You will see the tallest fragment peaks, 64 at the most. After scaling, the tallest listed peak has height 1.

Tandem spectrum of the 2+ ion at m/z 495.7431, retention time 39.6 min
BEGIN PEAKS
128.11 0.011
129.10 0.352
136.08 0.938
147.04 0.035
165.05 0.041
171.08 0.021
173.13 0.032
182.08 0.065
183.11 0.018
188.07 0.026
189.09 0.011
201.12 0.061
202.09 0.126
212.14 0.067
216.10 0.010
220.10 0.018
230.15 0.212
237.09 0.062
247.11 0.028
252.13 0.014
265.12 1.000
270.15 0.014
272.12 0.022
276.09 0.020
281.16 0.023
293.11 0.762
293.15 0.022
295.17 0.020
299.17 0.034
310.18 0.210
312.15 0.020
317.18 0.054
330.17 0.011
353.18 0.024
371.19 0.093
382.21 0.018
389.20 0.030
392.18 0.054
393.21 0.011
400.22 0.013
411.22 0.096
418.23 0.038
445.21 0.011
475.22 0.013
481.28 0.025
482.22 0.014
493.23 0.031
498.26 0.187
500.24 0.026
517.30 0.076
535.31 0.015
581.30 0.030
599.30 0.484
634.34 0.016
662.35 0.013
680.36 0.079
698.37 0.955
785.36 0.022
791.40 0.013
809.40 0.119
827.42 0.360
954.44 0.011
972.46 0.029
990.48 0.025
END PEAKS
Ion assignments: y1 (182.08); y2 (310.18); y3 (411.22); y4 (498.26); y5 (599.30); y6 (698.37); y7 (827.42); b2 (293.11); b3 (392.18); b4 (493.23); b7 (809.40); y2-17 (293.15); y3-18 (393.21); y5-18 (581.30); y6-18 (680.36); b4-18 (475.22); b7-18 (791.40); a2 (265.12); p (990.48); internal TS-18 (171.08); internal VT-28 (173.13); internal VT-18 (183.11); internal TS (189.09); internal VT (201.12); internal TK-18 (212.14); internal TK (230.15); internal STK-18 (299.17); internal EVT-18 (312.15); internal STK (317.18); internal EVT (330.17); internal VTST (389.20); internal TSTK (418.23); imm(Y) (136.08)
Possible peptides:
1. YEVTSTKY	0.99
Molecular formula: C45H67N9O16 | Error: +1.1 ppm | Matched intensity: 83% | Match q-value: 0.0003 | Protein: Dolichyl-diphosphooligosaccharide--protein glycosyltransferase subunit TMEM258 (TMEM258, P61165) | Precursor neutral mass: 989.472 Da

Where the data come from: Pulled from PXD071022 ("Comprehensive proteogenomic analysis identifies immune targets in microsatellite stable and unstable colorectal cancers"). The specimen is from Homo sapiens. Recorded for this sample: material: primary tumor tissue (large intestine); clinical group: colorectal adenocarcinoma; extract: HLA class I peptides (W6/32 immunoprecipitation). No protease was added before measurement. MS instrument: Orbitrap Ascend.